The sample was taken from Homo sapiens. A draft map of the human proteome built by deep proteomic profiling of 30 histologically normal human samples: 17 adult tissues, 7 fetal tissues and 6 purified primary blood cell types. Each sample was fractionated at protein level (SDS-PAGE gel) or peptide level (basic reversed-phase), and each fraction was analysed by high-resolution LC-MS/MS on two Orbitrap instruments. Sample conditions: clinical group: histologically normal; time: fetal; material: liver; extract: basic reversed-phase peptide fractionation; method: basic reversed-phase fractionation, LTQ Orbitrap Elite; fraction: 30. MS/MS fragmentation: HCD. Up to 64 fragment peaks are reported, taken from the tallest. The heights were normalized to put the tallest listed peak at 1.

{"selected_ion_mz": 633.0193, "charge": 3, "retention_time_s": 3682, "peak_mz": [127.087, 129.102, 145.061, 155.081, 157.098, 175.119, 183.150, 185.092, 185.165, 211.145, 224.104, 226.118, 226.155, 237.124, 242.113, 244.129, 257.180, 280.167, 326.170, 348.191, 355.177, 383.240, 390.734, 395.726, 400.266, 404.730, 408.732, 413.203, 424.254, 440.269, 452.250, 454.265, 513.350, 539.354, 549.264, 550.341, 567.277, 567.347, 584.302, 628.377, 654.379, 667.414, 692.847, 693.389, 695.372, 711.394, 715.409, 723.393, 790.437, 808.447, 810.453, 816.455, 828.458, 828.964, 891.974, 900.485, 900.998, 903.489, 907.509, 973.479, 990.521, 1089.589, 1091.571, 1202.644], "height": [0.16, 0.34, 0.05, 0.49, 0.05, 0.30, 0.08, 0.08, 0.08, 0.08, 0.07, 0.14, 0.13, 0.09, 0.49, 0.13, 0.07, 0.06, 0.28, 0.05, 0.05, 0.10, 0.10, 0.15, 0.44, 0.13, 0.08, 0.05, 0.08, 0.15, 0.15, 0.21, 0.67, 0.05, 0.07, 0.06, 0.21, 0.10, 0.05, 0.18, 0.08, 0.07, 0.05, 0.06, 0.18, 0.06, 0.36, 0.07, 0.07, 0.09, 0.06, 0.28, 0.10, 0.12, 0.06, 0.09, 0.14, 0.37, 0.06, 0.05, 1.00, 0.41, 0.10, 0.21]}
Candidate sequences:
  PGSPLDKLVSSTSDLPKR (confidence 99%)
Modifications: none; Elemental formula: C82H141N23O28; Theoretical neutral mass: 1896.0316 Da; Bonds covered: 14 of 17; Protein match: Hydroxymethylglutaryl-CoA synthase, mitochondrial (HMGCS2, P54868); Residues: 431-448
Peak annotations: y1 175.119; y3 400.266; y4 513.350; y4(2+) 257.180; y5 628.377; y6 715.409; y7 816.455; y7(2+) 408.732; y8 903.489; y9 990.521; y10 1089.589; b2 155.081; b3 242.113; b5 452.250; b6 567.277; b7 695.372; b7(2+) 348.191; b8(2+) 404.730; b9(2+) 454.265; b14(2+) 692.847; y3-NH3 383.240; y17-NH3(2+) 891.974; b3-H2O 224.104; b6-H2O 549.264; b8-H2O(2+) 395.726; a2 127.087; a5 424.254; int. GS 145.061; int. SP-CO 157.098; int. PL-CO 183.150; int. SP 185.092; int. PL 211.145; int. PK 226.155; int. DK 244.129; int. PLD 326.170; int. SPLD 413.203; int. PLDKL 567.347